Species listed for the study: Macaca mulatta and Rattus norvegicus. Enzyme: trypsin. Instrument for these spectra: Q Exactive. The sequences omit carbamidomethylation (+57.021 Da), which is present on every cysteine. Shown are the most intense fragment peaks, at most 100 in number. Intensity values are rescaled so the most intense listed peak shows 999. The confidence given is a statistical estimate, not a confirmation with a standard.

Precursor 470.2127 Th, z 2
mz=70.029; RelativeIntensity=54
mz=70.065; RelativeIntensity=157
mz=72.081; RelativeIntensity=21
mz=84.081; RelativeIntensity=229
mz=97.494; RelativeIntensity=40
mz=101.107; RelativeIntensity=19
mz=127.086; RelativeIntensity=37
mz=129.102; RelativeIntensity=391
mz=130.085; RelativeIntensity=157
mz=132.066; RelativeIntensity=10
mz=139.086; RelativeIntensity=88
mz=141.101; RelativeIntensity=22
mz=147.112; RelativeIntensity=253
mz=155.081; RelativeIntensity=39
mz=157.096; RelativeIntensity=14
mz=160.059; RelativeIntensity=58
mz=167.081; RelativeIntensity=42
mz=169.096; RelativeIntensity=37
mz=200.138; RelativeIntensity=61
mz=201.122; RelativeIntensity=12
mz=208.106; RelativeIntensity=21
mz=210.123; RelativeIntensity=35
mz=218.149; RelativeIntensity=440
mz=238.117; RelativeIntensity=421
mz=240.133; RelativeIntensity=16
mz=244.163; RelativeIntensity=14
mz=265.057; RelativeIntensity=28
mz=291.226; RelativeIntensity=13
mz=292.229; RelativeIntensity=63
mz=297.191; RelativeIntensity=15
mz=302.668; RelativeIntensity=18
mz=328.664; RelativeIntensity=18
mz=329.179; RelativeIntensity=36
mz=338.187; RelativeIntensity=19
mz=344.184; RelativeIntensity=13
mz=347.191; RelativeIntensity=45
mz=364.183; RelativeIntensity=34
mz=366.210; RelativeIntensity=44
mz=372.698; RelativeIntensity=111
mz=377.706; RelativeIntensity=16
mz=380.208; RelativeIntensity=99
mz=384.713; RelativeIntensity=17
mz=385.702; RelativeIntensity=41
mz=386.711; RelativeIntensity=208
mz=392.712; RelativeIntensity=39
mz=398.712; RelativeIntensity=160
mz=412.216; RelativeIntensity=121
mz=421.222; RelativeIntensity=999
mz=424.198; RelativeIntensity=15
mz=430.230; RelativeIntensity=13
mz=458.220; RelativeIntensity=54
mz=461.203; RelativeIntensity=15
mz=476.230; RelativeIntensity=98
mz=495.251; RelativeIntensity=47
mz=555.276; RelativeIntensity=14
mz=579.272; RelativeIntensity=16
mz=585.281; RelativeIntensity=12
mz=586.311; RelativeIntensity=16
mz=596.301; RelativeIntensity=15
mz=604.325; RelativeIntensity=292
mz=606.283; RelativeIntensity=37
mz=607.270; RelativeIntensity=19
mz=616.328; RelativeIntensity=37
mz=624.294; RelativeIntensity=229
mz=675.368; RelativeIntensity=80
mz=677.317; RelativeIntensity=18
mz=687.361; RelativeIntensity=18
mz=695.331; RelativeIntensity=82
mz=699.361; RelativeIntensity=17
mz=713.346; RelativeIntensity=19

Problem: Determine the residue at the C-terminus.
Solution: Lysine, i.e. K.

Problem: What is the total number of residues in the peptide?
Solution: 8 residues long.

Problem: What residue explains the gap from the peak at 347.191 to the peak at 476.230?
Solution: Peak-to-peak difference 129.039; matches glutamate (E), residue mass 129.043.

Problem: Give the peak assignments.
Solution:
147.112,y1 +K
218.149,y2 +A
347.191,y3 +E
476.230,y4 +E
604.325,y5 +K
302.668,y5(2+)
675.368,y6 +A
338.187,y6(2+)
386.711,y7(2+) +P
265.057,b2 +S[Phospho]P
129.102,y1-H2O
130.085,y1-NH3
200.138,y2-H2O
201.122,y2-NH3
329.179,y3-H2O
458.220,y4-H2O
586.311,y5-H2O
377.706,y7-H2O(2+)
167.081,b2-H3PO4
238.117,b3-H3PO4
366.210,b4-H3PO4
495.251,b5-H3PO4
624.294,b6-H3PO4
695.331,b7-H3PO4
421.222,prec-H3PO4(2+)
461.203,prec-H2O(2+)
141.101,int PA-CO
169.096,int PA
297.191,int PAK
555.276,int PAKEE
70.065,Imm-P
84.081,Imm-K-NH3
101.107,Imm-K

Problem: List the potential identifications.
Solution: S[Phospho]PAKEEAK (almost certain, 99%)

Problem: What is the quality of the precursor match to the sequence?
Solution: The deviation from the calculated m/z of 470.2128 is -0.2 ppm.